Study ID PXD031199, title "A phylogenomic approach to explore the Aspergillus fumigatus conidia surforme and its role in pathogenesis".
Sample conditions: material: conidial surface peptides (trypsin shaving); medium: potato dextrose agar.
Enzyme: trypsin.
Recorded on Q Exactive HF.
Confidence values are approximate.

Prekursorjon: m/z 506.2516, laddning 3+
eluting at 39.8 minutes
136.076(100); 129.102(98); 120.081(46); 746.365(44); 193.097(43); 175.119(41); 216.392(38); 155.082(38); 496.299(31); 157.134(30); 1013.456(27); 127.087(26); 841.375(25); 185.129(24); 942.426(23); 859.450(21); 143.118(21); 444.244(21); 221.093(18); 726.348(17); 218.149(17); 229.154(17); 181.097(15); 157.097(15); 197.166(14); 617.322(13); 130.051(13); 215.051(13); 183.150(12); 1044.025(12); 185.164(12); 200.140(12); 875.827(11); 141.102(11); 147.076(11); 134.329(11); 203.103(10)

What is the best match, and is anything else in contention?
LAVGYATDDDAHIR, probability 99%

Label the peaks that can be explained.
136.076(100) [immonium Y]; 129.102(98) [none]; 120.081(46) [none]; 746.365(44) [none]; 193.097(43) [none]; 175.119(41) [y1]; 216.392(38) [none]; 155.082(38) [none]; 496.299(31) [y4]; 157.134(30) [a2]; 1013.456(27) [y9]; 127.087(26) [none]; 841.375(25) [y7]; 185.129(24) [b2]; 942.426(23) [y8]; 859.450(21) [none]; 143.118(21) [none]; 444.244(21) [none]; 221.093(18) [none]; 726.348(17) [y6]; 218.149(17) [none]; 229.154(17) [none]; 181.097(15) [none]; 157.097(15) [none]; 197.166(14) [none]; 617.322(13) [none]; 130.051(13) [none]; 215.051(13) [none]; 183.150(12) [none]; 1044.025(12) [none]; 185.164(12) [none]; 200.140(12) [none]; 875.827(11) [none]; 141.102(11) [none]; 147.076(11) [none]; 134.329(11) [none]; 203.103(10) [none]